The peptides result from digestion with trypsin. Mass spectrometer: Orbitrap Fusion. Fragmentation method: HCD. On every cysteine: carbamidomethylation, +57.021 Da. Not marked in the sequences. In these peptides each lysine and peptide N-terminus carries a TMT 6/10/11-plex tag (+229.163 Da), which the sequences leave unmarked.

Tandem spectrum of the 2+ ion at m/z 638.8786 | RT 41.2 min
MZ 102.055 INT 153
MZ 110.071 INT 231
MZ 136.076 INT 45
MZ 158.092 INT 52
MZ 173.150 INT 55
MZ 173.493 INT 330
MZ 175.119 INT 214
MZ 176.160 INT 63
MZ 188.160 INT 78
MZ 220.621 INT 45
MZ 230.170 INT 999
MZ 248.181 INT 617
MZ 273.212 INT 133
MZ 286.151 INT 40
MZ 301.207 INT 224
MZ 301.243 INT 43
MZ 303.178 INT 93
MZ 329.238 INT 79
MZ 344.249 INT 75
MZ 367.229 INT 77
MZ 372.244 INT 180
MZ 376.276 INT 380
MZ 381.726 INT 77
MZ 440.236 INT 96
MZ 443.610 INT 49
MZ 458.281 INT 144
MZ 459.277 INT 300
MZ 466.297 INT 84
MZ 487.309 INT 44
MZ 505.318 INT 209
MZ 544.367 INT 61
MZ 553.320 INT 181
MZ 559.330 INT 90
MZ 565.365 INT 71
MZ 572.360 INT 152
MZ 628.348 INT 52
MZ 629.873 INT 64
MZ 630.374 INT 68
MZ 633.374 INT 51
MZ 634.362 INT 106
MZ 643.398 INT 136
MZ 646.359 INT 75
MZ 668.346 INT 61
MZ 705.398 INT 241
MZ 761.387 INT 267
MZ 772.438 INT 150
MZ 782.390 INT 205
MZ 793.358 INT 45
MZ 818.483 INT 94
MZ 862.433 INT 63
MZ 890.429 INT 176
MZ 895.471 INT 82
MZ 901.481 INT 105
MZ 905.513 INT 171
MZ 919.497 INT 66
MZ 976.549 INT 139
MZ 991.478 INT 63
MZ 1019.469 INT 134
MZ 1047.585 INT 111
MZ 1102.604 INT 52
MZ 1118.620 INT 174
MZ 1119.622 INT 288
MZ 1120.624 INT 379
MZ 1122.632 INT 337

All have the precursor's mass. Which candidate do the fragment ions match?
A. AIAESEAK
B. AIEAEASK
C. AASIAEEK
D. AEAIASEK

The answer is C, AASIAEEK. b and y ions matched to peaks: 4 for A, 4 for B, 14 for C and 6 for D.

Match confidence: very strong
Assignments: intact tag 230.17, y1 376.28, b3 459.28, y4 705.40, b1 301.21, y2 505.32, b2 372.24, y6 905.51, imm E 102.06, b4 572.36, b6 772.44, y7 976.55, b5 643.40, a1 273.21, y3 634.36, b7 901.48, y5 818.48, a2 344.25, precursor-H2O 2+ iso1 630.37, precursor-H2O 2+ 629.87, a4 544.37, y2-H2O 487.31